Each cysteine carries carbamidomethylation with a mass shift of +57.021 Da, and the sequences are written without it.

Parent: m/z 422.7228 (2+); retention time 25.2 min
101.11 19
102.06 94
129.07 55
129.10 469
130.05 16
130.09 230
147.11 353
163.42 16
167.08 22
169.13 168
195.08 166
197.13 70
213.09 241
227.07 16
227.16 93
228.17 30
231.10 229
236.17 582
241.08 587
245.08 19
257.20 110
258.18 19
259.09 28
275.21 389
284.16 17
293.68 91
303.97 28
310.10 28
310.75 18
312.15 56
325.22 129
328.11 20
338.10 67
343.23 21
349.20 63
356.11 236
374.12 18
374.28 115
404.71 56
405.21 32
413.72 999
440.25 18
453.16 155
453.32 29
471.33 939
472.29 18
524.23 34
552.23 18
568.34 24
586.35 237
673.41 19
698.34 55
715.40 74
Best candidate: EEDPVKK - secure
Elemental formula: C36H61N9O14
Precursor mass error: -3.3 ppm
Matched intensity: 90%
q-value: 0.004
Protein: Heterogeneous nuclear ribonucleoprotein A/B (Hnrnpab, Q99020)
Protein positions: 209-215
Organism: Mus musculus
Order taken from the database: none
Fragment annotation: imm(K) (101.11), a(1) (102.06), y(1)-H2O (129.10), y(1)-NH3 (130.09), y(1) (147.11), internal-PV-CO (169.13), internal-PV (197.13), internal-DP (213.09), internal-ED-H2O (227.07), internal-VK (228.17), a(2) (231.10), y(4)(2+) (236.17), b(2)-H2O (241.08), internal-ED (245.08), y(2)-H2O (257.20), y(2)-NH3 (258.18), b(2) (259.09), y(2) (275.21), y(5)(2+) (293.68), internal-DPV (312.15), internal-PVK (325.22), y(6)-H2O(2+) (349.20), b(3)-H2O (356.11), b(3) (374.12), y(3) (374.28), precursor-H2O(2+) (413.72), internal-DPVK (440.25), b(4)-H2O (453.16), y(4)-H2O (453.32), y(4) (471.33), b(5)-H2O (552.23), y(5)-H2O (568.34), y(5) (586.35), b(6) (698.34), y(6) (715.40)

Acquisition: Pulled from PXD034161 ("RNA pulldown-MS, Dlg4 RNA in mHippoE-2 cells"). Organism(s): Mus musculus. Sample details: strain: mHippoE-2; material: hippocampal cell line lysate; extract: RNA pulldown, streptavidin-agarose, biotin elution. Digested with trypsin. Source instrument: Q Exactive HF.